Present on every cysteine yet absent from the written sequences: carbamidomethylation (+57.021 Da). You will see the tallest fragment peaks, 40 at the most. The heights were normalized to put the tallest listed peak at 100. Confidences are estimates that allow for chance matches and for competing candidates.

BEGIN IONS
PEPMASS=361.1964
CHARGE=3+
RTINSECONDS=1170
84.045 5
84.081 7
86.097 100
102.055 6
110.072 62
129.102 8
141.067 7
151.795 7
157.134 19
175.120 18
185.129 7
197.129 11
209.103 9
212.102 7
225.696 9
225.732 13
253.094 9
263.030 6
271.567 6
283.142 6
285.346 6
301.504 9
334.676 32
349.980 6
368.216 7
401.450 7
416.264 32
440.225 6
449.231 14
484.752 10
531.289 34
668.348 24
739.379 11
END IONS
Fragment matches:
| m/z | ion |
|---|---|
| 175.120 | y1 |
| 416.264 | y4 |
| 531.289 | y5 |
| 668.348 | y6 |
| 334.676 | y6++ |
| 739.379 | y7 |
| 449.231 | y9++ |
| 484.752 | y10++ |
| 185.129 | b2 |
| 440.225 | y9-H2O++ |
| 157.134 | a2 |
| 209.103 | int AH |
| 253.094 | int HD |
| 86.097 | L/I immonium |
| 110.072 | H immonium |
Suggested sequence: LAGTAHDGIAR
Confidence in the match: confident
Modifications: none | Chemical formula: C45H76N16O15 | Theoretical neutral mass: 1080.5676 Da | Precursor mass error: -0.2 ppm | Intensity explained: 75% | Bond coverage: 7 of 10 | Source protein: P1 family peptidase (OGH68_15050, A0ABY6II09) | Protein's organism: Streptomyces peucetius | Precursor neutral mass: 1080.567 Da | Residues whose order the peaks leave open: G3-T4, G8-A10

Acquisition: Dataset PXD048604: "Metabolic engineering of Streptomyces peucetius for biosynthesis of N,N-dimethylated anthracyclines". Sample organism: Streptomyces peucetius subsp. caesius. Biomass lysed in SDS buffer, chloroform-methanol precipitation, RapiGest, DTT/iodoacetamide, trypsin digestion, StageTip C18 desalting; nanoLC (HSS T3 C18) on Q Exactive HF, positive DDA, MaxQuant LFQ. Proteins were digested with trypsin. Instrument: Q Exactive HF (fragmentation by HCD).